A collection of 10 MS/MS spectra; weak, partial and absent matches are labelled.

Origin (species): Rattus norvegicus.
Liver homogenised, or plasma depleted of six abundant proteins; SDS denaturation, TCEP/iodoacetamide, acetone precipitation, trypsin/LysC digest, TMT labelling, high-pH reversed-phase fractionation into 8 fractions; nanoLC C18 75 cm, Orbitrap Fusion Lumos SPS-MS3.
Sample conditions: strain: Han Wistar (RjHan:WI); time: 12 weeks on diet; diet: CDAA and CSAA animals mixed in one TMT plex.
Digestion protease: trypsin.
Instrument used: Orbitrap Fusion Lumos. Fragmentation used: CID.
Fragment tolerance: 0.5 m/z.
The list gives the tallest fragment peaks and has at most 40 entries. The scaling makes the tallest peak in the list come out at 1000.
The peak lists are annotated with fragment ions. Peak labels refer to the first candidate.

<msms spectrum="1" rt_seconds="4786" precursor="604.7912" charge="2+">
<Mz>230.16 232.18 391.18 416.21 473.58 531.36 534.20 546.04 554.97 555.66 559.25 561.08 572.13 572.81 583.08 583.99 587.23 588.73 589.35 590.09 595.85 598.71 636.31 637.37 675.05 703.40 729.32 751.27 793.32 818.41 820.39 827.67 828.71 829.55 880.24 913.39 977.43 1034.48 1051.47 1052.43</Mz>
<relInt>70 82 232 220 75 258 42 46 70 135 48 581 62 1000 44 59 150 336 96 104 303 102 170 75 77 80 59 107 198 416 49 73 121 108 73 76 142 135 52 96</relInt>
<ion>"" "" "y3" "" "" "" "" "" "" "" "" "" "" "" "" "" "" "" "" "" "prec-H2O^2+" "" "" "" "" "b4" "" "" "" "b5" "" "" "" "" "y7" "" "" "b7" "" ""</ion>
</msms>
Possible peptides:
1. (tmt)-VNEMDSER (65%)

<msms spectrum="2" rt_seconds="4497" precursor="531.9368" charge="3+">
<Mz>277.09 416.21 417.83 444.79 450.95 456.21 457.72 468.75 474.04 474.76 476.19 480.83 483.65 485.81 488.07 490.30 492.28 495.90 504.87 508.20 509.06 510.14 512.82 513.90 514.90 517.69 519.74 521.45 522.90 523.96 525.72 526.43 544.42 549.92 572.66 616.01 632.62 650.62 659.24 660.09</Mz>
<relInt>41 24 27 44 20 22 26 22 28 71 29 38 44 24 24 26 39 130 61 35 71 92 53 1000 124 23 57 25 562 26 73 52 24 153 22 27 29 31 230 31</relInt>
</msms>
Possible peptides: unknown

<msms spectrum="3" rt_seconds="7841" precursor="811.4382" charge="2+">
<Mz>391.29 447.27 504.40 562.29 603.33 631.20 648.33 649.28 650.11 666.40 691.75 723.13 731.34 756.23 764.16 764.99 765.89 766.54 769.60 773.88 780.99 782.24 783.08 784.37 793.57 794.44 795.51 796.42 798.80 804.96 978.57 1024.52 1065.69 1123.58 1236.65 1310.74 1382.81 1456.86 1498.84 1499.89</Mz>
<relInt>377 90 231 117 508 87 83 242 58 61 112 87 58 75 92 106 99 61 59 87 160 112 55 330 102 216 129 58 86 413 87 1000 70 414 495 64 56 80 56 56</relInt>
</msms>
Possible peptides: unknown

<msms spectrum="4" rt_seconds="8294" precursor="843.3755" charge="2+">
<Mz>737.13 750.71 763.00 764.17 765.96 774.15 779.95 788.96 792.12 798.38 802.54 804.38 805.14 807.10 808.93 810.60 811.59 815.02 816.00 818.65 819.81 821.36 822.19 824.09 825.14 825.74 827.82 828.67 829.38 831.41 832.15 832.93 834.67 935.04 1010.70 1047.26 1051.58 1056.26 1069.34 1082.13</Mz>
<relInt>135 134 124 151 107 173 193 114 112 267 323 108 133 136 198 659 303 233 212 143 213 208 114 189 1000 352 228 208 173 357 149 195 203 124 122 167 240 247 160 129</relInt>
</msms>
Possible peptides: no reliable match

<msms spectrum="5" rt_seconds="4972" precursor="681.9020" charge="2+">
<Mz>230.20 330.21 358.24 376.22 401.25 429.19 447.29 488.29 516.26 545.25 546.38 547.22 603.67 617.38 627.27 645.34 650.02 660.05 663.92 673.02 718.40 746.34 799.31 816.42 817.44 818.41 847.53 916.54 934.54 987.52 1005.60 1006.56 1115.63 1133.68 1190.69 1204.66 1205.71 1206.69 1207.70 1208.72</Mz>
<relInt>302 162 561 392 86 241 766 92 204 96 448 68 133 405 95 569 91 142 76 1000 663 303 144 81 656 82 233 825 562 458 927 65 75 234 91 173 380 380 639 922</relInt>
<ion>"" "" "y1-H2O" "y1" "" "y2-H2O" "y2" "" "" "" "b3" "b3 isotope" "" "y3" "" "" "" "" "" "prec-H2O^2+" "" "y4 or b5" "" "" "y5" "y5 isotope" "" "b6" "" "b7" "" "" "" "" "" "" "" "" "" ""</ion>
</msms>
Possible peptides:
1. (tmt)-SQTAEK(ac)AK(tmt) (70%)

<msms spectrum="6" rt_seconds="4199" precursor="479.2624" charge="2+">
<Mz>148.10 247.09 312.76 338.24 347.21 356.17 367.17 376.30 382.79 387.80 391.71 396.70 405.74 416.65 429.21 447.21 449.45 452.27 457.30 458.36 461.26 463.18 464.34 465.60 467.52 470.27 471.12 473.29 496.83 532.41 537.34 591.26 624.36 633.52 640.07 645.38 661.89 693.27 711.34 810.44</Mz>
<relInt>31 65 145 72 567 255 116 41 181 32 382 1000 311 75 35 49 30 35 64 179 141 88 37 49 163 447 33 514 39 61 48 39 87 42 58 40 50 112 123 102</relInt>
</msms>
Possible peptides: no reliable match

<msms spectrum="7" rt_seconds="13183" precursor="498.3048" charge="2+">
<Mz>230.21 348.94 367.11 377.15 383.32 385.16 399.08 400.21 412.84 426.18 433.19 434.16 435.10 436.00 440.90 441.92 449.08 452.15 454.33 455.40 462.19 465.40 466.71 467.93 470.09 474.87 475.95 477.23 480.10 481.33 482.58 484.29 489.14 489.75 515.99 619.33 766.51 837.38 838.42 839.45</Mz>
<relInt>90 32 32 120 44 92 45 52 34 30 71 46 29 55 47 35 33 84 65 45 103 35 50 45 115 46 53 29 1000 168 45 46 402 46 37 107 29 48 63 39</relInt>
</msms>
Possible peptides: not identified

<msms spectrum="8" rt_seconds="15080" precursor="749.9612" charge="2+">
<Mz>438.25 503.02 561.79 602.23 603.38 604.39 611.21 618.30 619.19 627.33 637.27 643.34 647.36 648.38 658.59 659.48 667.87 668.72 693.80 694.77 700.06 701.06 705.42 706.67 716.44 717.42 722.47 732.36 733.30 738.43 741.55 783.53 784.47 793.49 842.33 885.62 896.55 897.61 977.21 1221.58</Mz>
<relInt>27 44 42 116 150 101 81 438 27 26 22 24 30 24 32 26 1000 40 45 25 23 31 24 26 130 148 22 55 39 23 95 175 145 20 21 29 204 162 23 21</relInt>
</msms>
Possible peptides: not identified

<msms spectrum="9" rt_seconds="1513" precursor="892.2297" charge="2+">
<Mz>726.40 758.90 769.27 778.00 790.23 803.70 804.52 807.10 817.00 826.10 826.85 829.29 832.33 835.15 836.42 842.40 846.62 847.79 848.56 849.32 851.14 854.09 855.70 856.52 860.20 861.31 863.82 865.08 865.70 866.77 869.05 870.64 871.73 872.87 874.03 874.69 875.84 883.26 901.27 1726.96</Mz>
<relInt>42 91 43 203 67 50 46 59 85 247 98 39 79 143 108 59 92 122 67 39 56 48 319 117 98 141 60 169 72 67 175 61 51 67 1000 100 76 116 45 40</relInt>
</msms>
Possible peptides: none found

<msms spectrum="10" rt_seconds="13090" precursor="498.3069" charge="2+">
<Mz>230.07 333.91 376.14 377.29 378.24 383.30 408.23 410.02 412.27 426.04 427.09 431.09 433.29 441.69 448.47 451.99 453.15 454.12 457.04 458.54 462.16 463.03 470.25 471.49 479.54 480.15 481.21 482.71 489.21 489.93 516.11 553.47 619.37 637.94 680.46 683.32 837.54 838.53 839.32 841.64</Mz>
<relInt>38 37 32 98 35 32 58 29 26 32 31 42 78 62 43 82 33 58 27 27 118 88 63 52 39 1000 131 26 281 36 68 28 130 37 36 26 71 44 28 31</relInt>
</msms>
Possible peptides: unidentified